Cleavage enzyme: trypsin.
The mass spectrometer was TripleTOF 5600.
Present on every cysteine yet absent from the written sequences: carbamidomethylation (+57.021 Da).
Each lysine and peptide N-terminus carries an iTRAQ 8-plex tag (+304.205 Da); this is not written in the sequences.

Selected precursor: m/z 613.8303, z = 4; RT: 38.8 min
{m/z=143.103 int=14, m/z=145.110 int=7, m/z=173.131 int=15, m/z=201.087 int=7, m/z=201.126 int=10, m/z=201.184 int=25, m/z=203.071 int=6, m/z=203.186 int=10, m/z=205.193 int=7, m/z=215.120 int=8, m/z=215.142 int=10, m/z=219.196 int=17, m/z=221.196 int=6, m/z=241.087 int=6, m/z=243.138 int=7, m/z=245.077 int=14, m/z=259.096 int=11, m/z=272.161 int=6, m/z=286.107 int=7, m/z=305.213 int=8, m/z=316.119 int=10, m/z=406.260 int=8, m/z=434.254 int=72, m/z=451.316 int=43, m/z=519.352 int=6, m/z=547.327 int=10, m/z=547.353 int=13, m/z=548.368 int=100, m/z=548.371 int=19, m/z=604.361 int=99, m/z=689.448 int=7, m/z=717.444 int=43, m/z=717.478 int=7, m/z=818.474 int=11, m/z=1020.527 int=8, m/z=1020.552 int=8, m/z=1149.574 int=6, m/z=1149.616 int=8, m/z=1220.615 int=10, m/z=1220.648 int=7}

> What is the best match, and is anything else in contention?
{"ELGITSDEALSLEELPK": "95%"}

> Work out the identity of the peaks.
int(EA)	201.09
int(DE)	245.08
int(GIT)	272.16
whole tag	305.21
a1	406.26
b1	434.25
y1	451.32
y2	548.37
b3	604.36
a4	689.45
b4	717.44
b7	1020.55
b9	1220.62